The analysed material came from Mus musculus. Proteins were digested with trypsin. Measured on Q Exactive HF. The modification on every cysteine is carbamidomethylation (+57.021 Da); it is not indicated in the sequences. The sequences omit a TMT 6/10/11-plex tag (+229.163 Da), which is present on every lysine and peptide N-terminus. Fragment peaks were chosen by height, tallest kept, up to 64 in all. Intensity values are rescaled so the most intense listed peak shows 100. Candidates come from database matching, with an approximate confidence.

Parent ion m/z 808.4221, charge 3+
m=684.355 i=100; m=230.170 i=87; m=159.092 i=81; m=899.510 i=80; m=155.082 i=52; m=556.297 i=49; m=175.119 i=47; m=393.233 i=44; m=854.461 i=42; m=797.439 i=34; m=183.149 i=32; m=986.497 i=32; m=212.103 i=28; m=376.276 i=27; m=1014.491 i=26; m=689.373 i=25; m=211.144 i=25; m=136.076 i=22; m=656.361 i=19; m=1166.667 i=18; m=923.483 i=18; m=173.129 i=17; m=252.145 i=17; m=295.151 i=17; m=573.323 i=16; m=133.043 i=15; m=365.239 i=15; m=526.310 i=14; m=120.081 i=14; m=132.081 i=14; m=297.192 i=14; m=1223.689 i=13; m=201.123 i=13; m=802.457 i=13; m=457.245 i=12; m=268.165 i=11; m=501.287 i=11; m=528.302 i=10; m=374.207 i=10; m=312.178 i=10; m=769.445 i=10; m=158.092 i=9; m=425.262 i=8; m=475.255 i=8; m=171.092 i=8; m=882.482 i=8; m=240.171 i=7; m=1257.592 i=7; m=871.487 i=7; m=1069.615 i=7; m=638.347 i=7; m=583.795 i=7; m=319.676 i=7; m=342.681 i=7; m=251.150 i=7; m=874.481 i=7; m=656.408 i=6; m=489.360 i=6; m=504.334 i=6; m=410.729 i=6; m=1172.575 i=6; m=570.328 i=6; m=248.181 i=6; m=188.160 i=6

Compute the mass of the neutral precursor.
Computed: 2422.244 Da. Method: (m/z − 1.00728) × 3.

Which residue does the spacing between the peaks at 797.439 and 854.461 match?
A gap of 57.022 fits glycine (G), residue mass 57.021.

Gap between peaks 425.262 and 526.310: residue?
The step is 101.048; threonine (T) has residue mass 101.048 and matches it.

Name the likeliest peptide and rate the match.
1. YYQLGCWGPGLPLYTLHR	secure, 99%

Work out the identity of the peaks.
133.04 = Imm-C(cam), 136.08 = Imm-Y, 155.08 = internal-GP, 158.09 = y1-NH3, 159.09 = Imm-W, 175.12 = y1, 183.15 = internal-LP-CO, 211.14 = internal-LP, 212.10 = internal-GPG, 230.17 = tag ion, 251.15 = internal-LH, 268.17 = internal-PGL, 295.15 = y2-NH3, 312.18 = y2, 365.24 = a1, 374.21 = internal-PLY, 393.23 = b1, 425.26 = y3, 475.26 = internal-PLYT, 526.31 = y4, 528.30 = a2, 556.30 = b2, 656.36 = a3, 684.36 = b3, 689.37 = y5, 769.45 = a4, 797.44 = b4, 802.46 = y6, 854.46 = b5, 882.48 = y7-NH3, 899.51 = y7, 986.50 = a6, 1014.49 = b6, 1069.62 = y9, 1166.67 = y10, 1223.69 = y11, 1257.59 = b8

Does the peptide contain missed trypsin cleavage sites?
Missed cleavages: none.